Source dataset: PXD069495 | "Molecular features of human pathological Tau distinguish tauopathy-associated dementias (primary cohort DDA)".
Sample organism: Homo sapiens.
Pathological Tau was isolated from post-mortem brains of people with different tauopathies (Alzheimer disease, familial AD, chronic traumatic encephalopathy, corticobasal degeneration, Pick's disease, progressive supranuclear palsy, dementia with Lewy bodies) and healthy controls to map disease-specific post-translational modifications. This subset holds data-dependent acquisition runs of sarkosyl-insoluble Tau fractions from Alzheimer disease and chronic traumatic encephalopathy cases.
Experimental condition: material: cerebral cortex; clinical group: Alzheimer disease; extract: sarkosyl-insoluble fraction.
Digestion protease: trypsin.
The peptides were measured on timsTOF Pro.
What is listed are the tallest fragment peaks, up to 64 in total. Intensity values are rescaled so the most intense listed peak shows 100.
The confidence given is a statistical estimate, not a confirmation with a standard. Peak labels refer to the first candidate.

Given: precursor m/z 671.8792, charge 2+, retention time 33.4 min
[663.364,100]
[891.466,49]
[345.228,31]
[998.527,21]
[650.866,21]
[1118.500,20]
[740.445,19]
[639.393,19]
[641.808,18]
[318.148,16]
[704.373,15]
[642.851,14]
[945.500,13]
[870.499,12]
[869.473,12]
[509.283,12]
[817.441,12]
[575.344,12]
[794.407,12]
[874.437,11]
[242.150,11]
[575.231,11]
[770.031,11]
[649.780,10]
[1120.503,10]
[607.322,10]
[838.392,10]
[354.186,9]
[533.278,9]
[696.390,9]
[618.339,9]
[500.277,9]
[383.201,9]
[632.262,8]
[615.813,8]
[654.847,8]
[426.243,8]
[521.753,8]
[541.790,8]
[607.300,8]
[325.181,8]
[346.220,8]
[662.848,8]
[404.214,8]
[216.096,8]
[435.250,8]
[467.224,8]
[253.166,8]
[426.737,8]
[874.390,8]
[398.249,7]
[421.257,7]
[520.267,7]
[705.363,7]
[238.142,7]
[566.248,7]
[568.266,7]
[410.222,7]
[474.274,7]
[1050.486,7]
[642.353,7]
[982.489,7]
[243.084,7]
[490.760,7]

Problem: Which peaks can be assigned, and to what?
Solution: y3 (345.228), y4 (474.274), y7 (817.441), y8 (945.500), b3 (398.249), b5 (639.393), b6 (740.445), b7 (869.473), b7²⁺ (435.250), b8 (998.527), b2-NH3 (253.166), b4-NH3 (509.283), b7-H2O²⁺ (426.243), b7-NH3²⁺ (426.737), b8-H2O²⁺ (490.760), p-NH3²⁺ (663.364)

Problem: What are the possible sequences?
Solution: RIQQLTEEIGR
Confidence: 99%

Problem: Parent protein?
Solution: Nucleoprotein TPR (TPR, P12270), residues 1367 to 1377.